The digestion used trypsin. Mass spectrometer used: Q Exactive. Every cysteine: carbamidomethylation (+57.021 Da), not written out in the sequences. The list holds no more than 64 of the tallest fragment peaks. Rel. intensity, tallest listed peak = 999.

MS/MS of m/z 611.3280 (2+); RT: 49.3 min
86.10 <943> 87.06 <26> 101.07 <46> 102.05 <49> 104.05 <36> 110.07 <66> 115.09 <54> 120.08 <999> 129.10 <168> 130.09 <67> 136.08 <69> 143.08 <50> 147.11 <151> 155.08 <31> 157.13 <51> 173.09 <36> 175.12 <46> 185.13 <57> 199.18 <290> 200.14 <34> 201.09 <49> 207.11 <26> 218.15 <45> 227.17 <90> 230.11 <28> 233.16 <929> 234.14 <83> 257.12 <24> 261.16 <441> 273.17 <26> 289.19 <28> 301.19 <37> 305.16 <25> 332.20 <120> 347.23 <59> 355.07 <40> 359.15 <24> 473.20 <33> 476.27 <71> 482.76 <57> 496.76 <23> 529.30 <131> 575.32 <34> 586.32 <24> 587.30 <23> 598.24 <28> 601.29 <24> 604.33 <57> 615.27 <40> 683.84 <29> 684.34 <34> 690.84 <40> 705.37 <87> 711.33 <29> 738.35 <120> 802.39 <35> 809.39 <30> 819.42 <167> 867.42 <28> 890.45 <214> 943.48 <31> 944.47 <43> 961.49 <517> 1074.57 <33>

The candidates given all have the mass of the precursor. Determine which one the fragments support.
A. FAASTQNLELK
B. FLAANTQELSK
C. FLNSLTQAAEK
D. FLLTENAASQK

FLAANTQELSK, labeled B. The matched b and y ions number 2 for A, 12 for B, 5 for C and 5 for D.

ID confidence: 0.99
Ion assignments: 86.10 [L/I immonium], 87.06 [N immonium], 101.07 [Q immonium], 102.05 [E immonium], 115.09 [internal-AA-CO], 120.08 [F immonium], 129.10 [y1-H2O], 130.09 [y1-NH3], 143.08 [internal-AA], 147.11 [y1], 157.13 [internal-LA-CO], 185.13 [internal-LA], 230.11 [internal-TQ], 233.16 [a2], 234.14 [y2], 257.12 [internal-AAN], 261.16 [b2], 332.20 [b3], 347.23 [y3], 359.15 [internal-TQE], 473.20 [internal-NTQE], 476.27 [y4], 586.32 [y5-H2O], 587.30 [y5-NH3], 601.29 [b6-NH3], 604.33 [y5], 705.37 [y6], 802.39 [y7-NH3], 819.42 [y7], 890.45 [y8], 943.48 [y9-H2O], 944.47 [y9-NH3], 961.49 [y9], 1074.57 [y10]